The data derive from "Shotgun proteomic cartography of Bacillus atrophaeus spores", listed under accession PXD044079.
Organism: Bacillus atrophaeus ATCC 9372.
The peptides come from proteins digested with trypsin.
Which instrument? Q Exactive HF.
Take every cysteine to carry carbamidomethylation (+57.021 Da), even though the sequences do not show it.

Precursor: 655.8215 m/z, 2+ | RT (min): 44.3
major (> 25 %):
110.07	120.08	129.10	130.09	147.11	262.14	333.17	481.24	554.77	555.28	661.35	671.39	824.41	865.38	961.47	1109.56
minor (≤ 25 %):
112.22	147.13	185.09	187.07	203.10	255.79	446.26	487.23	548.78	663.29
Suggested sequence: TTFHYSQIADK [99%]
Mods: none
Formula: C59H87N15O19
Monoisotopic mass: 1309.6303 Da
Share of listed intensity explained: 84%
Bonds covered: 8 of 10
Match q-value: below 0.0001
Organism: Bacillus atrophaeus
Stretches of unproven order: S6-Q7
Ion assignments:
mz,ion
147.11,y1 +K
262.14,y2 +D
333.17,y3 +A
446.26,y4 +I
661.35,y6 +SQ
824.41,y7 +Y
961.47,y8 +H
481.24,y8²⁺
554.77,y9²⁺ +F
203.10,b2 +TT
487.23,b4 +FH
865.38,b7 +YSQ
129.10,y1-H2O
130.09,y1-NH3
185.09,b2-H2O
110.07,immonium H
120.08,immonium F
555.28,y9²⁺ iso1